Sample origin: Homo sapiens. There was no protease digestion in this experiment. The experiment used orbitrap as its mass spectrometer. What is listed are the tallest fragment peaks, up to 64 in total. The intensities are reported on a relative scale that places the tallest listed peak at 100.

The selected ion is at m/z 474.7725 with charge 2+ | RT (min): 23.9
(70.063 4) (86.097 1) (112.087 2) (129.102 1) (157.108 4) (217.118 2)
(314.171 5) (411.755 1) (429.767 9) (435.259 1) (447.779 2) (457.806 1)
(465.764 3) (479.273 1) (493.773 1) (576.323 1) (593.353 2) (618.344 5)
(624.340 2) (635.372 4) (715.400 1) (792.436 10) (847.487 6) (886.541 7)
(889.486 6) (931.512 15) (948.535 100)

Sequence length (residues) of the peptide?
It has 9 residues.

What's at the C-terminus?
Threonine (T).

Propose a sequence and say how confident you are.
RPAPGRPPT, probability 99%

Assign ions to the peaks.
70.063: immonium P, 112.087: immonium R-NH3, 217.118: y2, 314.171: y3, 465.764: parent-H2O 2+, 479.273: b5, 618.344: b6-NH3, 624.340: y6, 635.372: b6, 715.400: b7-NH3, 792.436: y8, 948.535: parent

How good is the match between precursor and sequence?
We calculate m/z 474.7723, so the error is +0.4 ppm.

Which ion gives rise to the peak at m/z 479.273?
m/z 479.273 is identified as b5, representing the first 5 residues (RPAPG), charge 1+.

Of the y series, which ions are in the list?
y2, y3, y6 and y8.